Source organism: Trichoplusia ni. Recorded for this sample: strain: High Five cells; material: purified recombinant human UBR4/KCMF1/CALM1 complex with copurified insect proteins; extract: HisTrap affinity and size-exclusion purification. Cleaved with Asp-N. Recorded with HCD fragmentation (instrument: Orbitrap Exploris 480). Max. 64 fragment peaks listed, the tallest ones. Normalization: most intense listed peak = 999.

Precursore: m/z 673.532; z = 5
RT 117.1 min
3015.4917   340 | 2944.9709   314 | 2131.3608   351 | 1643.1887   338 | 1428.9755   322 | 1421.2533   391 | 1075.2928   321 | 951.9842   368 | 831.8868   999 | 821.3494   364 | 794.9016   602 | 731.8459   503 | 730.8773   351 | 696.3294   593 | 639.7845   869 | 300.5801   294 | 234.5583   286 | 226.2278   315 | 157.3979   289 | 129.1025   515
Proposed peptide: DYRDAEAKAEEIAAEIENAASSKARIELENG
Assignment confidence: toss-up
Peaks accounted for:
  639.7845 b11^2
  696.3294 b12^2
  731.8459 b13^2
  794.9016 y15^2
  821.3494 b7
  831.8868 b15^2